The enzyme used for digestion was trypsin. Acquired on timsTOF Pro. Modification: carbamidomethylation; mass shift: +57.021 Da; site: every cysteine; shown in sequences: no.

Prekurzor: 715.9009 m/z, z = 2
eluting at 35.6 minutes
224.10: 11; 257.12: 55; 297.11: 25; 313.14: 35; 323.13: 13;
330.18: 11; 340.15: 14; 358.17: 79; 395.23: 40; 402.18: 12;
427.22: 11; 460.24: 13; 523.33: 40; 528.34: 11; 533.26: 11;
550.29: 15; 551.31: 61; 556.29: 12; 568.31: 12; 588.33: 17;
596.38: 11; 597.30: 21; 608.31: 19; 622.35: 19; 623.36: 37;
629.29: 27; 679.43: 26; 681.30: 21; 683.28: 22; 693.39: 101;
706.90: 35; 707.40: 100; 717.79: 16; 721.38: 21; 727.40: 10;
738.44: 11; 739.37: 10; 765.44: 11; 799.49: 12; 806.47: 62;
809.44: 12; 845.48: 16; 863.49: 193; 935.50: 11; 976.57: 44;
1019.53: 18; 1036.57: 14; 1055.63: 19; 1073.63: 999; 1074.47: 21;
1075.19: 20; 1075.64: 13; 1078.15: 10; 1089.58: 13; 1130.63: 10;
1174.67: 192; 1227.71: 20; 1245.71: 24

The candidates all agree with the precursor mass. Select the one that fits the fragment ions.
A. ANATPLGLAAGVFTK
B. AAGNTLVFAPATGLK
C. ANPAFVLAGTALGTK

A (ANATPLGLAAGVFTK). A count of matched b and y ions gives 16 for A, 0 for B and 2 for C.

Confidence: 0.99
Identified fragments:
257.12	b3
358.17	b4
395.23	y3
550.29	b6-H2O
551.31	y5
568.31	b6
622.35	y6
623.36	y13²⁺
693.39	y7
706.90	p-H2O²⁺
707.40	p-NH3²⁺
721.38	b8-NH3
806.47	y8
809.44	b9
845.48	y9-H2O
863.49	y9
976.57	y10
1019.53	b12-NH3
1036.57	b12
1055.63	y11-H2O
1073.63	y11
1174.67	y12
1227.71	y13-H2O
1245.71	y13